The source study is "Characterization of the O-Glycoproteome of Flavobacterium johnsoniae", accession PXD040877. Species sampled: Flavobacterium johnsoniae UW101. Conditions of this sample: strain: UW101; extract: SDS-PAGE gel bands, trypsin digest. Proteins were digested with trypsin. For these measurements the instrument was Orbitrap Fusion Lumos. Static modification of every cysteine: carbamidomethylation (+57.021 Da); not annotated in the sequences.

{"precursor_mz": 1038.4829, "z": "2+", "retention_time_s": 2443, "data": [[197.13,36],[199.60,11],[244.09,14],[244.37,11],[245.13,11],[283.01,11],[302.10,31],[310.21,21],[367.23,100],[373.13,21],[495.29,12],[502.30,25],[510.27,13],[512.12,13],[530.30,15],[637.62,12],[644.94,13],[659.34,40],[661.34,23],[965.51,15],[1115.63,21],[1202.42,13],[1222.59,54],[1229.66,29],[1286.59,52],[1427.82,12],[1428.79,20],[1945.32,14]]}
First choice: (+26.02)-LGLGYEMPCGPVDGM(+15.99)NPVK [0.40]
Precursor neutral mass: 2074.951 Da
Assignments: 367.23 = b4, 1222.59 = y12-CH4SO, 1286.59 = y12, 659.34 = b6, 197.13 = b2, 502.30 = a5, 661.34 = y6, 310.21 = b3, 530.30 = b5